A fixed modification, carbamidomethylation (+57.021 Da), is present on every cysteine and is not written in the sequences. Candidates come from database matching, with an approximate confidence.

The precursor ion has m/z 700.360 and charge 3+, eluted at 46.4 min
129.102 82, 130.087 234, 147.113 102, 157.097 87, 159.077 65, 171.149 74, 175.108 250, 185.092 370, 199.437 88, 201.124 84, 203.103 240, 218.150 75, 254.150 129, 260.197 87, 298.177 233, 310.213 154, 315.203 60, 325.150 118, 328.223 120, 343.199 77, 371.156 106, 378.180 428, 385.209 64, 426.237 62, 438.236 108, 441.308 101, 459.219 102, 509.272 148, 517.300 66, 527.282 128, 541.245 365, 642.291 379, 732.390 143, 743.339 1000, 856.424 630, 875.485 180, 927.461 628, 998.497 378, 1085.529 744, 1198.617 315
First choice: VVDNNPGTDLAQGTTVEQLK
Reliability: 60%
Also possible: none found
Precursor neutral mass: 2098.058 Da
Interpreted peaks:
147.11,y1 +K
260.20,y2 +L
517.30,y4 +EQ
875.49,y8
129.10,y1-18
130.09,y1-17
171.15,a2
Likely also present: TTLSAAITTYCAK (2+), giving b2 203.10, y2 218.15, y3 378.18, y4 541.25, y5 642.29, y6 743.34, y7 856.42, y8 927.46, y9 998.50, y10 1085.53, y11 1198.62

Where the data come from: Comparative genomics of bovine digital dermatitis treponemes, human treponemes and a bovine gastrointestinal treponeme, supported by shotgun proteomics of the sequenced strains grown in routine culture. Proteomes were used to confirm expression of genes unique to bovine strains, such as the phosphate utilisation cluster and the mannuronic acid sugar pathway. Experimental condition: organism: Treponema phagedenis; material: cell pellet. enzyme=trypsin. The experiment used Q Exactive as its mass spectrometer.